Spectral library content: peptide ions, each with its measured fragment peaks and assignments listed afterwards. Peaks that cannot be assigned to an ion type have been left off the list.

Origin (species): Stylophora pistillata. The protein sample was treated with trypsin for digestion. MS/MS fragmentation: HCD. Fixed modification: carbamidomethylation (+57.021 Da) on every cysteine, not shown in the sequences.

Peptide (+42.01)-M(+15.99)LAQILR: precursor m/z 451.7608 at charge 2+
162.058 | 93 (a1),
175.119 | 347 (y1),
190.053 | 897 (b1),
271.176 | 44 (y2-NH3),
288.203 | 136 (y2),
303.136 | 141 (b2),
313.187 | 82 (internal LAQ),
401.287 | 84 (y3),
419.760 | 115 (p-CH4SO++),
529.346 | 295 (y4),
600.383 | 506 (y5),
713.466 | 999 (y6)
Conf.: firm, 99%

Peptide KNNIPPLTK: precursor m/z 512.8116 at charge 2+
129.102 | 999 (y1-H2O),
130.086 | 193 (y1-NH3),
147.113 | 344 (y1),
226.118 | 185 (b2-NH3),
248.160 | 106 (y2),
453.242 | 57 (b4-NH3),
470.278 | 66 (b4),
504.301 | 95 (p-NH3++),
555.349 | 407 (y5),
896.522 | 115 (y8)
Conf.: firm, 98%

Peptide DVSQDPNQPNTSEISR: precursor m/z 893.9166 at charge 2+
175.118 | 111 (y1),
187.107 | 156 (a2),
215.102 | 161 (b2),
216.097 | 126 (internal SQ),
262.151 | 98 (y2),
284.124 | 37 (b3-H2O),
302.135 | 71 (b3),
331.124 | 355 (internal SQD),
340.162 | 138 (internal PNQ),
375.234 | 45 (y3),
455.189 | 42 (internal QDPN),
545.220 | 110 (b5),
591.306 | 89 (y5),
613.292 | 39 (y11-NH3++),
621.807 | 247 (y11++),
679.320 | 35 (y12++),
884.365 | 103 (b8),
885.394 | 39 (p-NH3++),
903.452 | 999 (y8),
1031.501 | 140 (y9),
1145.551 | 73 (y10),
1225.586 | 77 (y11-NH3),
1242.604 | 854 (y11),
1357.641 | 151 (y12)
Conf.: firm, 99%

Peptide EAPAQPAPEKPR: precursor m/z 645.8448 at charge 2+
141.102 | 34 (internal AP-CO),
169.098 | 84 (internal AP),
173.092 | 27 (a2),
183.077 | 12 (b2-H2O),
201.087 | 26 (b2),
272.171 | 39 (y2),
280.130 | 60 (b3-H2O),
297.156 | 375 (internal PAQ),
351.165 | 44 (b4-H2O),
355.198 | 10 (internal PEK),
368.193 | 34 (internal APAQ),
369.179 | 24 (b4),
397.730 | 21 (y7++),
400.266 | 30 (y3),
452.753 | 91 (y8-H2O++),
453.247 | 128 (y8-NH3++),
461.758 | 13 (y8++),
497.235 | 34 (b5),
537.291 | 42 (y10-NH3++),
545.805 | 342 (y10++),
581.321 | 22 (y11++),
626.362 | 95 (y5),
636.842 | 63 (p-H2O++),
637.332 | 31 (p-NH3++),
697.398 | 37 (y6),
777.430 | 20 (y7-NH3),
794.453 | 999 (y7),
905.485 | 32 (y8-NH3),
922.517 | 50 (y8),
993.552 | 58 (y9),
1090.596 | 46 (y10)
Conf.: firm, 99%